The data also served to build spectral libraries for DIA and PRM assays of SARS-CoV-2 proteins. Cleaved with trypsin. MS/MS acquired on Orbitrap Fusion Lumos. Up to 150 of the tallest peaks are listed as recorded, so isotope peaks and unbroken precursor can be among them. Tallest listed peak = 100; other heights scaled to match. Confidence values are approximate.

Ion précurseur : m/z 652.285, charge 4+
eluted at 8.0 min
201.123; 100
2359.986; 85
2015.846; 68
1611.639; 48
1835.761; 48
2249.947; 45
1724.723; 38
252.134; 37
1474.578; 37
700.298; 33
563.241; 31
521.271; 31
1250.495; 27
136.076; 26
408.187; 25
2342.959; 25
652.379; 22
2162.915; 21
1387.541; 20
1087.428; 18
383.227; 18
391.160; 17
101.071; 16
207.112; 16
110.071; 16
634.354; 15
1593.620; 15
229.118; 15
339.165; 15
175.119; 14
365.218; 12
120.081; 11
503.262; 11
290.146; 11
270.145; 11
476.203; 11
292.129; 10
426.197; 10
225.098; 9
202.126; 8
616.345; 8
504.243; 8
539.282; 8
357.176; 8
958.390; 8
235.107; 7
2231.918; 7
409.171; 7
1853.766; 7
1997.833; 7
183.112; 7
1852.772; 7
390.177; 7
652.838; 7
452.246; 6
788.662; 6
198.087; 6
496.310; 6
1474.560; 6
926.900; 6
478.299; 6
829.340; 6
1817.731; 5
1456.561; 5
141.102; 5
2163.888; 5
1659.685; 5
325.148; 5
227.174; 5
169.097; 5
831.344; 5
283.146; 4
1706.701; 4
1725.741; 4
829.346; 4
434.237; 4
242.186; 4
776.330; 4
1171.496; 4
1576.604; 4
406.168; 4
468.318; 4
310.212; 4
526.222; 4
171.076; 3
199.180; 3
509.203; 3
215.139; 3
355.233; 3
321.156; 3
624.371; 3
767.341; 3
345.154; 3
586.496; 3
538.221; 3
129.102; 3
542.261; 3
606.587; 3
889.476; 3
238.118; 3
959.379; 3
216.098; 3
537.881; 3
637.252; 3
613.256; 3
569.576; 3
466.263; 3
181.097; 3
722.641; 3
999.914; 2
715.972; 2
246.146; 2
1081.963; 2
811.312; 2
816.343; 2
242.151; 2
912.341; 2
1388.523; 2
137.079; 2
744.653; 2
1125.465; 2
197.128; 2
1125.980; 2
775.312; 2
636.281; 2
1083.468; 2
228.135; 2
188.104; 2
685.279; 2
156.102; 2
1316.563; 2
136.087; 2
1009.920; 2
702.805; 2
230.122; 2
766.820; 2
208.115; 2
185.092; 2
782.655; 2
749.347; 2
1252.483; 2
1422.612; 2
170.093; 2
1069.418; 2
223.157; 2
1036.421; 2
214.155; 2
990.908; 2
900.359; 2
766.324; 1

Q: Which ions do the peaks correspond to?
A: 175.12 y1 +R, 290.15 y2 +D, 563.24 y5 +SGE, 700.30 y6 +H, 829.35 y7 +E, 958.39 y8 +E, 1087.43 y9 +E, 1250.50 y10 +Y, 1387.54 y11 +H, 1474.58 y12 +S, 1611.64 y13 +H, 537.88 y13+++, 1724.72 y14 +L, 1852.77 y15 +Q, 926.90 y15++, 2015.85 y16 +Y, 2162.92 y17 +F, 1081.96 y17++, 2249.95 y18 +S, 1125.47 y18++, 229.12 b2 +DL, 357.18 b3 +Q, 636.28 b15+++, 406.17 y7-H2O++, 1069.42 y9-H2O, 685.28 y11-H2O++, 1456.56 y12-H2O, 1593.62 y13-H2O, 1706.70 y14-H2O, 1835.76 y15-NH3, 1997.83 y16-H2O, 999.91 y16-NH3++, 2231.92 y18-H2O, 2359.99 y19-H2O, 339.17 b3-H2O, 426.20 b4-H2O, 201.12 a2, 188.10 internal QS-CO, 198.09 internal QS-H2O, 207.11 internal SF-CO, 214.16 internal LQ-CO, 216.10 internal QS, 225.10 internal HS, 235.11 internal SF, 242.15 internal LQ, 292.13 internal YQ, 101.07 immonium Q, 110.07 immonium H, 120.08 immonium F, 136.08 immonium Y, 137.08 immonium Y M+1, 202.13 a2 M+1, 208.12 internal SF-CO M+1, 230.12 b2 M+1, 1853.77 y15 M+1

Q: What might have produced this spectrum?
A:
1. DLQSFYQLHSHYEEEHSGEDR (99%)

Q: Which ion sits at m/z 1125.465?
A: Peak m/z 1125.465 -> y18++: the last 18 residues (SFYQLHSHYEEEHSGEDR), charge 2+.